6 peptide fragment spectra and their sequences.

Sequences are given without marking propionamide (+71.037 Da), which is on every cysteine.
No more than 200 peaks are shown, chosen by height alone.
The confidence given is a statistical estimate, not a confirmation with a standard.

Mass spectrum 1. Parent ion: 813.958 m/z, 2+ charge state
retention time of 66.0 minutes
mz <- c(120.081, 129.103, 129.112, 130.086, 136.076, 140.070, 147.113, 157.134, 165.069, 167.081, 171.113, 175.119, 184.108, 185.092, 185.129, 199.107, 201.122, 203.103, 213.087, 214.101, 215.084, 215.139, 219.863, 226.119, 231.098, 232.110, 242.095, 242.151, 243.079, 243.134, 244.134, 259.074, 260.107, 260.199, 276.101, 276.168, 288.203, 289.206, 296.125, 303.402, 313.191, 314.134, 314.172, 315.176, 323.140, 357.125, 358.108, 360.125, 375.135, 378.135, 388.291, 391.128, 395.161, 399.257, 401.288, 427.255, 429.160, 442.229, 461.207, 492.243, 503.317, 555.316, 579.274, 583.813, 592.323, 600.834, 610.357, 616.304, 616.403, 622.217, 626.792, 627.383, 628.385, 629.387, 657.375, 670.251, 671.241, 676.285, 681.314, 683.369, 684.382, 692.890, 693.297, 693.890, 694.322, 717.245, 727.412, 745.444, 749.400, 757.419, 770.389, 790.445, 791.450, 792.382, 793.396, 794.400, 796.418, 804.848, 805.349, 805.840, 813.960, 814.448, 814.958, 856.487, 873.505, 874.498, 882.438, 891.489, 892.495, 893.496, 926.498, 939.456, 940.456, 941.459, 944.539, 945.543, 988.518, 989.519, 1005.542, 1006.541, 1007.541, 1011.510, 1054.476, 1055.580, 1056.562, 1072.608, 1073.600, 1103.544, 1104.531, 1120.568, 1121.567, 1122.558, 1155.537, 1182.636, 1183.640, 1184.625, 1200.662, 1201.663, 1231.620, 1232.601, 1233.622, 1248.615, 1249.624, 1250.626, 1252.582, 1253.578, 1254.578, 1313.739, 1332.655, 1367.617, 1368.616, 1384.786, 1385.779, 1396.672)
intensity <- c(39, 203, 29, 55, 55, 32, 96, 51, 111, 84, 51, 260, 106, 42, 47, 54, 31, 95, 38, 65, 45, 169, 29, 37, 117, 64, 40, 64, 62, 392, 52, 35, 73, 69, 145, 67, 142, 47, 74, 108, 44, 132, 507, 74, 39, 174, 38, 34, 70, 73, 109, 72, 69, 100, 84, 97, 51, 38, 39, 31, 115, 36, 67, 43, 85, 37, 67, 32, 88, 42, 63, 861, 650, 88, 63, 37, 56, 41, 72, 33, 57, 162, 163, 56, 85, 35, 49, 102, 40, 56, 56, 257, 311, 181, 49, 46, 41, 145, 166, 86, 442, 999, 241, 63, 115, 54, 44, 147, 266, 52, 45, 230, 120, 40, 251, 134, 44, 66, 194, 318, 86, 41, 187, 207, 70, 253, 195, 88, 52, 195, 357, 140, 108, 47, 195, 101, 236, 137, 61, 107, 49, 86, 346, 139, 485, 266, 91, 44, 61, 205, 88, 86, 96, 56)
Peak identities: y1 +K at 147.113; y2 +L at 260.199; y3 +K at 388.291; y4 +D at 503.317; y5 +I at 616.403; y6 +E at 745.444; y7 +Q at 873.505; y8 +A at 944.539; y9 +Q at 1072.608; y10 +Q at 1200.662; y10^2 at 600.834; y11 +L at 1313.739; y11^2 at 657.375; y12 +A at 1384.786; y12^2 at 692.890; y13^2 +E at 757.419; b2 +LE at 243.134; b3 +A at 314.172; b4 +L at 427.255; b5 +Q at 555.316; b6 +Q at 683.369; b9 +AQE at 1011.510; y1-18 at 129.103; y1-17 at 130.086; y7-17 at 856.487; y9-17 at 1055.580; y10-18 at 1182.636; y10-17 at 1183.640; y10-17^2 at 592.323; y12-17^2 at 684.382; a2 at 215.139; a4 at 399.257; prec^2 at 813.960; internal EALQ at 442.229; b3+i at 315.176; y8+i at 945.543; y10+i at 1201.663; y12+i at 1385.779
Sequence: LEALQQAQEIDKLK
Confidence: confident
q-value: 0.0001

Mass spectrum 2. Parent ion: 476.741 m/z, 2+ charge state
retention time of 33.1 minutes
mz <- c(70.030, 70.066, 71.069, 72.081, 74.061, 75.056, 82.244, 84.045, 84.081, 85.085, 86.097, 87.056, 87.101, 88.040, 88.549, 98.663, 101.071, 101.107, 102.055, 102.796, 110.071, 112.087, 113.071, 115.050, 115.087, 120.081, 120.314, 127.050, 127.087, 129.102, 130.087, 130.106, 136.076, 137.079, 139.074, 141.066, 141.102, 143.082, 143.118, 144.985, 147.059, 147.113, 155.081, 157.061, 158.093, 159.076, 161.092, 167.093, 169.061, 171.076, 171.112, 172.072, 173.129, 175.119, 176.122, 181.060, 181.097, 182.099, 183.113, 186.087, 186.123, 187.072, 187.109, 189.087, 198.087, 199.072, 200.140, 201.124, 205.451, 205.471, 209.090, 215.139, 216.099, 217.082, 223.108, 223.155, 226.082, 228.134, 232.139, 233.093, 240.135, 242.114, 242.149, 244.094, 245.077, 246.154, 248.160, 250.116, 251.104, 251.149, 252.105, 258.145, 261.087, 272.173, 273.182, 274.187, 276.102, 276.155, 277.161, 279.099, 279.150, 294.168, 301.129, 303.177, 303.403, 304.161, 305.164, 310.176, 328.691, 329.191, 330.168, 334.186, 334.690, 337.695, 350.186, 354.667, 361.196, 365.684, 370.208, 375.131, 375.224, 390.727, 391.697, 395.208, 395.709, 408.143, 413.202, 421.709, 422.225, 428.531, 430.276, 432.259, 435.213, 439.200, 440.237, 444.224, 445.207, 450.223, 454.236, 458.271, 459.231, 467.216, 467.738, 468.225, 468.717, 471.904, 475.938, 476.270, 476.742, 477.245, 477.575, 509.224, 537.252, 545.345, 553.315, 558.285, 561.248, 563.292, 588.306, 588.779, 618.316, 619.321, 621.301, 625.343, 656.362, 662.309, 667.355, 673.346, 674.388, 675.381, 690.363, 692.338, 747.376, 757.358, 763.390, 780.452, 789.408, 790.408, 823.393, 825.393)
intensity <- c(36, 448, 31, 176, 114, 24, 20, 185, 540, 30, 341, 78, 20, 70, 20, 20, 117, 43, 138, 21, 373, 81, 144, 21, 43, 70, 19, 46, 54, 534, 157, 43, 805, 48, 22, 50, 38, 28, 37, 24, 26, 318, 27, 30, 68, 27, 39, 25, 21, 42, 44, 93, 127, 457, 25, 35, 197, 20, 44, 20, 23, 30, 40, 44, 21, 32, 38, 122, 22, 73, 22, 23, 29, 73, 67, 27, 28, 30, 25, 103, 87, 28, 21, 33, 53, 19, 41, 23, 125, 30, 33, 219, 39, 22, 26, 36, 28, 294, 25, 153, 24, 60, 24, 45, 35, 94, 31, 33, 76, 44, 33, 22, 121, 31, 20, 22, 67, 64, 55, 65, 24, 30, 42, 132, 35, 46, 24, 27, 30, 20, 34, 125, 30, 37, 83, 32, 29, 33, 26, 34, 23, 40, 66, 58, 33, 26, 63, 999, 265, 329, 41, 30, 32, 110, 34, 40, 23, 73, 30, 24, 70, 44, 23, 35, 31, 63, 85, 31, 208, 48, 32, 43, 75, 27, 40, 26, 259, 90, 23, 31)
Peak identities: y1 +R at 175.119; y2 +E at 304.161; y3 +K at 432.259; y4 +L at 545.345; y5 +E at 674.388; y5^2 at 337.695; y6 +D at 789.408; y6^2 at 395.208; b2 +YD at 279.099; b3 +E at 408.143; y1-17 at 158.093; y5-18 at 656.362; y5-18^2 at 328.691; b2-18 at 261.087; a2 at 251.104; prec-18^2 at 467.738; prec-17^2 at 468.225; prec^2 at 476.742; immonium E-18 at 84.045; immonium K-17 at 84.081; immonium L/I at 86.097; immonium D at 88.040; immonium K at 101.107; immonium E at 102.055; immonium R-17 at 112.087; immonium Y at 136.076; immonium K-17+i at 85.085; immonium L/I+i at 87.101; immonium Y+i at 137.079; y1+i at 176.122; a2+i at 252.105; y2+i at 305.164; y5-18^2+i at 329.191; y6^2+i at 395.709; y6+i at 790.408
Sequence: YDELKER
Confidence: confident
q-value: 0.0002

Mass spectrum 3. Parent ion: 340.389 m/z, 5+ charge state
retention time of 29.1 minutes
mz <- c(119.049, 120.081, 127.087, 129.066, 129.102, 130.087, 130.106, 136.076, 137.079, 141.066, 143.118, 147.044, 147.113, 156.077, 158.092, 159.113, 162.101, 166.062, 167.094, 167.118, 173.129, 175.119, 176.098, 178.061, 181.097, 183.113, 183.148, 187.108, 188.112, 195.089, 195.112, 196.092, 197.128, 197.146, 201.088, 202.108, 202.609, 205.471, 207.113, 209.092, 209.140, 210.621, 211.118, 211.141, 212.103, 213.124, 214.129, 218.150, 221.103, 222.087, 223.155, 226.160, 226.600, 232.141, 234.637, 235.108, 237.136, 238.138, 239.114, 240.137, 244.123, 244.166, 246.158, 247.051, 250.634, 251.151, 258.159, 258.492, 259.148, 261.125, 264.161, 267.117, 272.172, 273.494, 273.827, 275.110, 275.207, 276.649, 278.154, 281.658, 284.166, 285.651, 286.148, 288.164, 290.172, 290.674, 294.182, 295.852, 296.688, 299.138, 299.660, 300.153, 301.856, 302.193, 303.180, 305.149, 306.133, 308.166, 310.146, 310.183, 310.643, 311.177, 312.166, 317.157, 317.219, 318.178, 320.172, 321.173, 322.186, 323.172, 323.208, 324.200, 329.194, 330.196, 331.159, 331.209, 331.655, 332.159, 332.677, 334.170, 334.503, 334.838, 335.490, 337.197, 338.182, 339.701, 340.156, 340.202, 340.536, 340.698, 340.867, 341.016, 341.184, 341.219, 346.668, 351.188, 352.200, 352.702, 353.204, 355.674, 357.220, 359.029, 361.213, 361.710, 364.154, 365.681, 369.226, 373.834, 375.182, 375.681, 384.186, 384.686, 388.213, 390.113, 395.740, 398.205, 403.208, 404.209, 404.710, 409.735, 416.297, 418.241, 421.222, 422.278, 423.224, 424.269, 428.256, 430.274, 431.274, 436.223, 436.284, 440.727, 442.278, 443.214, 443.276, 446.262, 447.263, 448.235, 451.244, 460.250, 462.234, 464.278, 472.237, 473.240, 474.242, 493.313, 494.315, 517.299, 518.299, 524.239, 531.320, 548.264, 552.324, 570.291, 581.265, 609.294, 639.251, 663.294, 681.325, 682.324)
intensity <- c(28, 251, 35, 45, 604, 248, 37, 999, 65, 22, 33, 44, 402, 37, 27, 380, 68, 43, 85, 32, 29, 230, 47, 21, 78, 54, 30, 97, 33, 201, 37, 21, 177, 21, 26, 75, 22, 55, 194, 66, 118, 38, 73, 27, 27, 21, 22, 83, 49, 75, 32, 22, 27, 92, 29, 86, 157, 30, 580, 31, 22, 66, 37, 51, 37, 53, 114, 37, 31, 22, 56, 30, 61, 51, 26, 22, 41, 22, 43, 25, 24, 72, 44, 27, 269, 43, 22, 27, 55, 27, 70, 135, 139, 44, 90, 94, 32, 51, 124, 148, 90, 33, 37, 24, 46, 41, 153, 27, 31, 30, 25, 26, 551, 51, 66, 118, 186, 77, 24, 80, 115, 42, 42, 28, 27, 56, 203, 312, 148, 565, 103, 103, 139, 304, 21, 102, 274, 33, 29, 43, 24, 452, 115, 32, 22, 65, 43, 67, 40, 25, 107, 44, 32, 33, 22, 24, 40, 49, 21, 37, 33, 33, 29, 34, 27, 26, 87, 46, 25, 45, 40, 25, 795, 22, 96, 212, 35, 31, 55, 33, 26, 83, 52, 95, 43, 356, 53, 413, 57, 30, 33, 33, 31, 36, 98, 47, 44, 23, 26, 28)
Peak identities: y1 +K at 147.113; y2 +M at 278.154; y4 +GH at 472.237; y5 +H at 609.294; y5^2 at 305.149; y6^2 +T at 355.674; y7^2 +G at 384.186; y8^2 +L at 440.727; b2 +RG at 214.129; b3 +H at 351.188; b3^2 at 176.098; b4 +I at 464.278; b5^2 +K at 296.688; b6^2 +E at 361.213; b7^2 +P at 409.735; b7^3 at 273.494; y1-18 at 129.102; y1-17 at 130.087; y2-17 at 261.125; y6-18^2 at 346.668; y7-18^2 at 375.182; b3-18^2 at 167.094; b4-18 at 446.262; b6-18^2 at 352.200; y1-18+i at 130.106; b7^3+i at 273.827; b6-18^2+i at 352.702; b6-18^2+2i at 353.204; y7-18^2+i at 375.681; y7^2+i at 384.686; b4-18+i at 447.263
Sequence: RGHIKEPLGTHGHMK
Confidence: confident
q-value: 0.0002

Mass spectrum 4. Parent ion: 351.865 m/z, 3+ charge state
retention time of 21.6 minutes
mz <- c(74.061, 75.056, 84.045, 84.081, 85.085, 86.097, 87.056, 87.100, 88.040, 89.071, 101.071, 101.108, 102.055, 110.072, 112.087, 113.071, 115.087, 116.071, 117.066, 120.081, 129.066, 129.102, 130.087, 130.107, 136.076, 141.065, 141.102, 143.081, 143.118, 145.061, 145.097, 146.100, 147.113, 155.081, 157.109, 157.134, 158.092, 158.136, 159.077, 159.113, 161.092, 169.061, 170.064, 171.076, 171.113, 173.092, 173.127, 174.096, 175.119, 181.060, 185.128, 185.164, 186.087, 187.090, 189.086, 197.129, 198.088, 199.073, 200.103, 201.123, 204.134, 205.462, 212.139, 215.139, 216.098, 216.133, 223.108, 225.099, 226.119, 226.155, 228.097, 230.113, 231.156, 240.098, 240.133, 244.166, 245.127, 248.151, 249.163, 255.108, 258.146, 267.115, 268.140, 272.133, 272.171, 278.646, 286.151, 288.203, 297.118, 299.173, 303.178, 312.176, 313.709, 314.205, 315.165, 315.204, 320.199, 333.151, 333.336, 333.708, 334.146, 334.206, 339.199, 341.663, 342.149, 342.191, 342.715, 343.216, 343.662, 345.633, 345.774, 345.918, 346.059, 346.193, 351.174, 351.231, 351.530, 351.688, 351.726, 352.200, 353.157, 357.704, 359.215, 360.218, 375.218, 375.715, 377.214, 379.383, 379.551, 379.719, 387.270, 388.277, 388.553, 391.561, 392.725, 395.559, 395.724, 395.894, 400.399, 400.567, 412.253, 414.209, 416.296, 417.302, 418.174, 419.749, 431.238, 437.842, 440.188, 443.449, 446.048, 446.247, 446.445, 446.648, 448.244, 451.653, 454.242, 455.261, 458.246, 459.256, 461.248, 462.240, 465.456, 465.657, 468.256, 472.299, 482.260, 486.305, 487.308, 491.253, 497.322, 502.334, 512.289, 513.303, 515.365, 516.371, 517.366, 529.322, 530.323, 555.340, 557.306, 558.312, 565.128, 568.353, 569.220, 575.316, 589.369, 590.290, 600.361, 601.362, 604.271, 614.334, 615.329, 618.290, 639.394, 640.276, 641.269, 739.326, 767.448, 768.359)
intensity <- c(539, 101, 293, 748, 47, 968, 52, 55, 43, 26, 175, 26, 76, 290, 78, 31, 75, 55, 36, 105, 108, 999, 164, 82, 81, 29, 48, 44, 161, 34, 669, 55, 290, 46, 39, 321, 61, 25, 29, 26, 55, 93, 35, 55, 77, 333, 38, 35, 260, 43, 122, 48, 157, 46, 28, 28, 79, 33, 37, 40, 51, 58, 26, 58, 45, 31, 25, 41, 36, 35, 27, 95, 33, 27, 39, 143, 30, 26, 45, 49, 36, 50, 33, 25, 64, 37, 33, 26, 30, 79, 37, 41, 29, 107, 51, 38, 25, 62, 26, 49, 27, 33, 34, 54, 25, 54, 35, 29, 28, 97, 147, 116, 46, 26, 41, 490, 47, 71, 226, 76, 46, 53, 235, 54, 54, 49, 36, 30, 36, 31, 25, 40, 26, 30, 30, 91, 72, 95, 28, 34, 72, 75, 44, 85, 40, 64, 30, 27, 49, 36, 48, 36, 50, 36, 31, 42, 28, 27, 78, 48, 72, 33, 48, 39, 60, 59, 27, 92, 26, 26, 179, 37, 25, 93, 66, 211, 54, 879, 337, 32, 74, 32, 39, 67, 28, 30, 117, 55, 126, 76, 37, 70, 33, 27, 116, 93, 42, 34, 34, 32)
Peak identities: y1 +R at 175.119; y2 +P at 272.171; y4 +PK at 497.322; y4^2 at 249.163; y5 +A at 568.353; y6 +A at 639.394; y6^2 at 320.199; y7 +Q at 767.448; y8^2 +A at 419.749; b2 +TN at 216.098; y1-18 at 157.109; y1-17 at 158.092; y9-17^2 at 468.256; b2-18 at 198.088; b2-17 at 199.073; a1 at 74.061; prec-17^3 at 346.193; immonium Q-17 at 84.045; immonium K-17 at 84.081; immonium N at 87.056; immonium Q at 101.071; immonium K at 101.108; immonium R-17 at 112.087; immonium K-17+i at 85.085
Sequence: TNAQAAPKPR
Confidence: fairly confident
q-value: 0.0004

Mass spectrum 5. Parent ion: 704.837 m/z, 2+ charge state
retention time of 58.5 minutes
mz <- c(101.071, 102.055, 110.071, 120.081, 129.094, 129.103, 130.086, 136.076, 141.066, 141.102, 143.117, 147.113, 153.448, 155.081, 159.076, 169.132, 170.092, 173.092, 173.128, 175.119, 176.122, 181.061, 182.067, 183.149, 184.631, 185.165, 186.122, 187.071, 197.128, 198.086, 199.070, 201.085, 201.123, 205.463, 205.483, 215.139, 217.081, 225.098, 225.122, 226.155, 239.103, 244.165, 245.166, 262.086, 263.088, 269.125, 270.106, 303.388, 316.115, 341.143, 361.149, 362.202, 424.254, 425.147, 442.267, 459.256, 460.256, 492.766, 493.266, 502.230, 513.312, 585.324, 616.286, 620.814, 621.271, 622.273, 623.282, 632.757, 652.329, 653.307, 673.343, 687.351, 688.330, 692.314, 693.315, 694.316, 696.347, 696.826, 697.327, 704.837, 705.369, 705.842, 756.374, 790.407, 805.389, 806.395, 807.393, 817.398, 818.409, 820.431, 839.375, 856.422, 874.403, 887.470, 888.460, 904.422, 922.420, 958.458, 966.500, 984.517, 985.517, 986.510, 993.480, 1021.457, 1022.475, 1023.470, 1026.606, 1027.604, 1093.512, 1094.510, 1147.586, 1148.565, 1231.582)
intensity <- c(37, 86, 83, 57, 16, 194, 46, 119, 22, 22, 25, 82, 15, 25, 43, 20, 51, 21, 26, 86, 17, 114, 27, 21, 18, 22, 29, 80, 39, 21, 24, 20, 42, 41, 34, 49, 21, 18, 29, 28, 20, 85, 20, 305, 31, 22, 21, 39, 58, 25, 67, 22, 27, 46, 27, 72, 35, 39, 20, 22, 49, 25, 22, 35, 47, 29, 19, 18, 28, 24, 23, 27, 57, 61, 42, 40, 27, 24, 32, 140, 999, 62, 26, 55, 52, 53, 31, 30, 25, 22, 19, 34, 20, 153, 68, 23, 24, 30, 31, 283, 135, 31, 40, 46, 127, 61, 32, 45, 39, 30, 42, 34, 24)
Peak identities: y1 +K at 147.113; y3 +TN at 362.202; y4 +P at 459.256; y7 +PSF at 790.407; y8 +P at 887.470; y9 +P at 984.517; y9^2 at 492.766; y10 +Y at 1147.586; b2 +NM[+15.9949] at 262.086; b3 +Y at 425.147; y1-18 at 129.103; y1-17 at 130.086; y9-18 at 966.500; b2-64 at 198.086; b3-64 at 361.149; prec^2 at 704.837; immonium F at 120.081; immonium Y at 136.076; b2+i at 263.088; y4+i at 460.256; y9^2+i at 493.266; y9+i at 985.517
Sequence: NM[+15.9949]YPPPSFPTNK
Confidence: confident
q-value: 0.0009

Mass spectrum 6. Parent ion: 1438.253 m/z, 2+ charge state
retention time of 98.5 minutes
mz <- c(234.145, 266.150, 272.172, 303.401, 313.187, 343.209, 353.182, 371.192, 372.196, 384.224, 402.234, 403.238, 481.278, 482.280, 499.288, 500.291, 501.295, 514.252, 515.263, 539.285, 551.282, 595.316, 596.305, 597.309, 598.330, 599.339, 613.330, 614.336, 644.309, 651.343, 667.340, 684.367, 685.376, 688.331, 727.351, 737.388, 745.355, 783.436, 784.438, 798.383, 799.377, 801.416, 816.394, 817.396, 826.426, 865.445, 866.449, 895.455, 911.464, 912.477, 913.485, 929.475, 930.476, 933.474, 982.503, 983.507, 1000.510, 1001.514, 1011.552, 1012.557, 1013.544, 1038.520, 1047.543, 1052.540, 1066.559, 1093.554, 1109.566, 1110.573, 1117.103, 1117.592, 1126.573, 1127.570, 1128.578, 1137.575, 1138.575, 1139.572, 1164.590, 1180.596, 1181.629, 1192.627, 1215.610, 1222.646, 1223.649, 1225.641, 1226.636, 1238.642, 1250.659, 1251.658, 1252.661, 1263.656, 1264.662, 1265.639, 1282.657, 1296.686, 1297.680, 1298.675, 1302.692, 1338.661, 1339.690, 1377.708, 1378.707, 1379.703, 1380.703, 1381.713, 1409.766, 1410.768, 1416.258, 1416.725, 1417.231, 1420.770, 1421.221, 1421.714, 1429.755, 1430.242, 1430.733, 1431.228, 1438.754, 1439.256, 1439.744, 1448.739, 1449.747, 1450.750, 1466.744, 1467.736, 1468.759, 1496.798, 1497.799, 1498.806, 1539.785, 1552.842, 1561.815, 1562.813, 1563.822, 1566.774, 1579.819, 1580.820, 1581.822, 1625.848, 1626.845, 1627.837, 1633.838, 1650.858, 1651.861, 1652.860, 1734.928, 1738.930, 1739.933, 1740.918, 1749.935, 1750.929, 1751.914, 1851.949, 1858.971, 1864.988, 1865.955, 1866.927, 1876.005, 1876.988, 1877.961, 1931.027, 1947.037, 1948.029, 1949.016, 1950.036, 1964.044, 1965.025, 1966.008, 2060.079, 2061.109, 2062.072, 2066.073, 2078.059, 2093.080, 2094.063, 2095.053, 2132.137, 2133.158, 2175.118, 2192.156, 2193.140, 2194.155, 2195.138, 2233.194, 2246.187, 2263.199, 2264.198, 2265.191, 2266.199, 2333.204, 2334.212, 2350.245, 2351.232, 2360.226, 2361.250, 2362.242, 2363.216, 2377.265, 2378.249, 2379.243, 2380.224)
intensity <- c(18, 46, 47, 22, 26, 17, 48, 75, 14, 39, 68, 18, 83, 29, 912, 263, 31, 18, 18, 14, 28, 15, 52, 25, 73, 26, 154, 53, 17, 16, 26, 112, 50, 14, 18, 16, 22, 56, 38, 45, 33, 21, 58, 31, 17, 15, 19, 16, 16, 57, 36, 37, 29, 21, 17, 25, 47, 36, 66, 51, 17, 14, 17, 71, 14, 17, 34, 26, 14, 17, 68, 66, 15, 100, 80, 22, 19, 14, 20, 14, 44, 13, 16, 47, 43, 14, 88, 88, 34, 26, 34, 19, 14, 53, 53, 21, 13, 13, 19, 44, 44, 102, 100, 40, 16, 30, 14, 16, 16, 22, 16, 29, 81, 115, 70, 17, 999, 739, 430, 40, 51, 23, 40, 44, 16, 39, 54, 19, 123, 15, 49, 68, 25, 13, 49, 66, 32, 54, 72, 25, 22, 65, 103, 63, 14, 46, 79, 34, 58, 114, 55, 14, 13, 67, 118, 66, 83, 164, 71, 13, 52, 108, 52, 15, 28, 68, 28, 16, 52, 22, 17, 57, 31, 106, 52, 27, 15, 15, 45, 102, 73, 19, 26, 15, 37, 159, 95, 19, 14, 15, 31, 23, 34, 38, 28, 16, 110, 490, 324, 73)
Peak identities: y2 +SK at 234.145; y4 +PA at 402.234; y5 +P at 499.288; y6 +N at 613.330; y7 +A at 684.367; y8 +V at 783.436; y9 +E at 912.477; y10 +V at 1011.552; y11 +D at 1126.573; y12 +V at 1225.641; y13 +A at 1296.686; y14 +L at 1409.766; y15 +S at 1496.798; y16 +E at 1625.848; y17 +L at 1738.930; y18 +H at 1876.005; y19 +A at 1947.037; y20 +L at 2060.079; b3 +LAQ at 313.187; b4 +A at 384.224; b5 +M at 515.263; b6 +E at 644.309; b7 +T at 745.355; b8 +A at 816.394; b9 +L at 929.475; b10 +A at 1000.510; b11 +H at 1137.575; b12 +L at 1250.659; b13 +E at 1379.703; b14 +S at 1466.744; b15 +L at 1579.819; b16 +A at 1650.858; b17 +V at 1749.935; b19 +DV at 1964.044; b19^2 at 982.503; b20 +E at 2093.080; b21 +V at 2192.156; b22 +A at 2263.199; y5-18 at 481.278; y6-18 at 595.316; y6-17 at 596.305; y7-17 at 667.340; y9-17 at 895.455; y11-17 at 1109.566; y18-17 at 1858.971; b7-18 at 727.351; b8-18 at 798.383; b9-18 at 911.464; b14-18 at 1448.739; b15-18 at 1561.815; b15-17 at 1562.813; b16-17 at 1633.838; b17-18^2 at 866.449; b20-17^2 at 1038.520; b21-17 at 2175.118; b23-17^2 at 1180.596; prec-17^2 at 1429.755; internal PPA at 266.150; internal PPAS at 353.182; y4+i at 403.238; y5-18+i at 482.280; y5+i at 500.291; y5+2i at 501.295; y6-17+i at 597.309; y6+i at 614.336; y7+i at 685.376; y8+i at 784.438; b8+i at 817.396; y9+i at 913.485; b9+i at 930.476; b10+i at 1001.514; y10+i at 1012.557; y11-17+i at 1110.573; y11+i at 1127.570; y11+2i at 1128.578; b11+i at 1138.575; b11+2i at 1139.572; y12+i at 1226.636; b12+i at 1251.658; b12+2i at 1252.661; y13+i at 1297.680; y13+2i at 1298.675; b13+i at 1380.703; b13+2i at 1381.713; b14-18+i at 1449.747; b14-18+2i at 1450.750; b14+i at 1467.736; y15+i at 1497.799; y15+2i at 1498.806; b15-17+i at 1563.822; b15+i at 1580.820; b15+2i at 1581.822; y16+i at 1626.845; y16+2i at 1627.837; b16+i at 1651.861; b16+2i at 1652.860; y17+i at 1739.933; b17+i at 1750.929; y19+i at 1948.029; y19+2i at 1949.016; y19+3i at 1950.036
Sequence: LAQAMETALAHLESLAVDVEVANPPASK
Confidence: confident
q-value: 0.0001

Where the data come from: Sample origin: Homo sapiens. Digest: trypsin. MS2 spectra: HCD, acquired on Q Exactive HF.